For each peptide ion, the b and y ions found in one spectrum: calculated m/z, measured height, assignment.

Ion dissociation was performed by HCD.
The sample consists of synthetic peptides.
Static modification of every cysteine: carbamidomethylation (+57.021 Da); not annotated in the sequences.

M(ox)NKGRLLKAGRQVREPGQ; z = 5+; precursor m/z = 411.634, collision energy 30
[
147.076 [9999] (y1)
204.098 [878] (y2)
262.086 [2320] (b2)
301.151 [859] (y3)
302.155 [2773] (b5^2)
343.539 [952] (b9^3)
358.697 [1515] (b6^2)
409.230 [1900] (y11^3)
414.580 [1159] (b11^3)
415.239 [4755] (b7^2)
457.266 [7206] (b12^3)
479.287 [4494] (b8^2)
485.265 [3366] (y8^2)
513.776 [1738] (y9^2)
536.653 [2496] (y14^3)
543.316 [3274] (b10^2)
549.294 [5966] (y10^2)
585.337 [3515] (b15^3)
613.342 [1426] (y11^2)
621.367 [2221] (b11^2)
]

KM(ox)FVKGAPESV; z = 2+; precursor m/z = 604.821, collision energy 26
[
118.086 [626] (y1)
205.118 [4052] (y2)
276.138 [1848] (b2)
334.161 [211] (y3)
389.718 [272] (b7^2)
423.206 [663] (b3)
431.214 [9999] (y4)
438.244 [905] (b8^2)
502.251 [543] (y5)
502.765 [7699] (b9^2)
522.274 [1866] (b4)
540.773 [612] (y10^2)
546.281 [8632] (b10^2)
559.272 [895] (y6)
650.369 [2719] (b5)
687.367 [2778] (y7)
707.391 [286] (b6)
778.428 [7763] (b7)
786.436 [1205] (y8)
875.481 [391] (b8)
933.504 [6108] (y9)
1004.523 [2593] (b9)
1080.539 [7270] (y10)
1091.555 [556] (b10)
]

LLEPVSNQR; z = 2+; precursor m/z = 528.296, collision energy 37
[
175.119 [642] (y1)
227.175 [3894] (b2)
252.630 [13] (y4^2)
302.164 [61] (y5^2)
303.178 [373] (y2)
350.690 [1514] (y6^2)
356.218 [236] (b3)
417.220 [584] (y3)
504.252 [4155] (y4)
603.321 [1649] (y5)
700.374 [9999] (y6)
829.416 [2500] (y7)
942.500 [324] (y8)
]

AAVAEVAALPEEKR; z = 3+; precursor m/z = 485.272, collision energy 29
[
143.081 [3767] (b2)
152.111 [43] (y2^2)
175.119 [539] (y1)
242.150 [3823] (b3)
303.214 [980] (y2)
313.187 [688] (b4)
329.680 [2915] (y5^2)
386.222 [821] (y6^2)
421.740 [778] (y7^2)
432.257 [381] (y3)
442.230 [1788] (b5)
457.259 [3093] (y8^2)
506.793 [3193] (y9^2)
541.298 [771] (b6)
561.299 [374] (y4)
571.314 [3503] (y10^2)
606.833 [7914] (y11^2)
612.335 [411] (b7)
640.348 [82] (b13^2)
656.367 [3418] (y12^2)
658.352 [9999] (y5)
683.372 [201] (b8)
691.886 [649] (y13^2)
771.436 [2044] (y6)
842.473 [2453] (y7)
913.510 [2773] (y8)
1012.579 [699] (y9)
1141.621 [156] (y10)
1212.658 [63] (y11)
]

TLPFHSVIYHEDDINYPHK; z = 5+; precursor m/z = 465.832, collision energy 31
[
147.113 [1936] (y1)
191.116 [820] (y3^2)
215.139 [3545] (b2)
272.648 [257] (y4^2)
284.172 [4079] (y2)
329.669 [251] (y5^2)
381.224 [9999] (y3)
386.211 [665] (y6^2)
423.195 [218] (y10^3)
443.725 [135] (y7^2)
544.288 [2412] (y4)
577.278 [140] (y14^3)
622.964 [1171] (y15^3)
634.289 [1916] (y10^2)
658.331 [3091] (y5)
704.338 [217] (y17^3)
715.820 [646] (y11^2)
771.415 [587] (y6)
777.865 [179] (b13^2)
865.413 [834] (y14^2)
886.442 [192] (y7)
1001.469 [876] (y8)
1130.511 [1166] (y9)
]

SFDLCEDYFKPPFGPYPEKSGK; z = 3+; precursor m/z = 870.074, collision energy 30
[
147.113 [1035] (y1)
204.134 [645] (y2)
235.108 [3388] (b2)
291.166 [716] (y3)
350.135 [9999] (b3)
419.261 [521] (y4)
463.219 [1258] (b4)
481.751 [554] (y9^2)
645.357 [2131] (y6)
652.338 [6035] (y12^2)
716.385 [2578] (y13^2)
789.919 [1246] (y14^2)
871.451 [2082] (y15^2)
905.473 [1194] (y8)
928.965 [2854] (y16^2)
962.494 [1689] (y9)
993.486 [3381] (y17^2)
1073.501 [5512] (y18^2)
1109.563 [741] (y10)
1130.043 [1636] (y19^2)
1187.557 [3601] (y20^2)
1206.615 [1258] (y11)
1303.668 [6855] (y12)
]

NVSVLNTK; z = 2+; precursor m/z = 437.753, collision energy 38
[
147.113 [8119] (y1)
214.119 [3281] (b2)
248.160 [5429] (y2)
362.203 [5644] (y3)
475.287 [8578] (y4)
574.356 [1466] (y5)
661.388 [9999] (y6)
]

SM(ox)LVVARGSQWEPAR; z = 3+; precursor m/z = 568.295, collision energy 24
[
175.119 [49] (y1)
235.075 [3501] (b2)
329.669 [35] (y5^2)
343.209 [551] (y3)
348.159 [1593] (b3)
387.221 [28] (b7^2)
447.227 [705] (b4)
472.251 [221] (y4)
523.277 [54] (b10^2)
543.776 [256] (y9^2)
546.296 [170] (b5)
579.294 [1432] (y10^2)
616.316 [33] (b11^2)
617.333 [41] (b6)
628.828 [4853] (y11^2)
658.331 [445] (y5)
678.363 [5869] (y12^2)
680.838 [54] (b12^2)
734.905 [9999] (y13^2)
786.389 [48] (y6)
808.422 [51] (y14^2)
917.487 [96] (b9)
930.443 [41] (y8)
1045.546 [41] (b10)
]

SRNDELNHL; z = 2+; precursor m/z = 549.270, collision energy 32
[
269.161 [2619] (y2)
383.204 [484] (y3)
473.210 [1445] (b4)
483.723 [2428] (b8^2)
602.253 [2032] (b5)
625.330 [221] (y5)
715.337 [1731] (b6)
829.380 [9999] (b7)
854.400 [220] (y7)
966.439 [456] (b8)
]